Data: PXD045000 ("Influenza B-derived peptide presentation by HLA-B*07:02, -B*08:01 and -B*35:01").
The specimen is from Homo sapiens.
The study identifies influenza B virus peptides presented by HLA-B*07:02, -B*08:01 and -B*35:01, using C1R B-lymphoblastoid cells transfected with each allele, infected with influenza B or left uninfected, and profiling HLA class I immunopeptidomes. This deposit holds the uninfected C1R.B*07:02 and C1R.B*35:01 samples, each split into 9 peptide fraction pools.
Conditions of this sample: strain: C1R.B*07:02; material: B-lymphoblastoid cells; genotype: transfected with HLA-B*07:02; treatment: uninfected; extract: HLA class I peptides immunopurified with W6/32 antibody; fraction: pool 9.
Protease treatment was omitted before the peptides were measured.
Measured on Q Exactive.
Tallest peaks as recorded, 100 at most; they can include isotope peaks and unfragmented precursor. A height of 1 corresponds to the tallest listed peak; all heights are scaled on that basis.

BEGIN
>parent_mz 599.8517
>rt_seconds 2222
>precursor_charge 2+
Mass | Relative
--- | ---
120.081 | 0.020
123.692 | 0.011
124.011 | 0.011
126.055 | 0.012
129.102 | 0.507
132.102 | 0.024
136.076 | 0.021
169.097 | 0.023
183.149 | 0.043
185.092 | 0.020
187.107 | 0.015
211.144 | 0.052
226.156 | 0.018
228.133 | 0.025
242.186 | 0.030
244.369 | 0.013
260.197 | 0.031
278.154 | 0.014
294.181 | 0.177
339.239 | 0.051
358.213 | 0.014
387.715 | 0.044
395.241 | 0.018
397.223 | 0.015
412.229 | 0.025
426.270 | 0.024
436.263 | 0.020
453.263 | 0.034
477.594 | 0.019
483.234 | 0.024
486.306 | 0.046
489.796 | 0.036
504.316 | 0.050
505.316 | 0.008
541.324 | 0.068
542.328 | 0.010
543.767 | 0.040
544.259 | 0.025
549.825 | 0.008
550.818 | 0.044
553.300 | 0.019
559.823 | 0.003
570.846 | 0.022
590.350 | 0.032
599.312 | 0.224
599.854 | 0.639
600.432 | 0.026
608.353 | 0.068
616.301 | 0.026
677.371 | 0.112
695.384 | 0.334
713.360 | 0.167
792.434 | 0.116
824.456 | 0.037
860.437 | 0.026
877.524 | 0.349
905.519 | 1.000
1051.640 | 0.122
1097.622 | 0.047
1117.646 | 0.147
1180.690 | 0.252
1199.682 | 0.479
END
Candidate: SPRAPVSPLKF
Chance of being right: 0.99
Monoisotopic mass: 1197.6870 Da
Error: +1.5 ppm
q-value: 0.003
Protein: Ribosomal protein S6 kinase beta-2 (RPS6KB2, Q9UBS0)
Location: 417-427
Organism: Homo sapiens
Neutral mass: 1197.689 Da
Identified fragments: 120.081 (imm(F)) | 169.097 (AP internal) | 183.149 (PL-CO internal) | 185.092 (b2) | 187.107 (VS internal) | 211.144 (PL internal) | 242.186 (LK internal) | 294.181 (y2) | 339.239 (PLK internal) | 387.715 (b8-H2O²⁺) | 412.229 (b4) | 426.270 (SPLK internal) | 453.263 (b9²⁺) | 486.306 (y4-H2O) | 504.316 (y4) | 505.316 (y4 iso1) | 599.854 (precursor²⁺) | 608.353 (b6) | 677.371 (b7-H2O) | 695.384 (b7) | 792.434 (b8) | 877.524 (a9) | 905.519 (b9)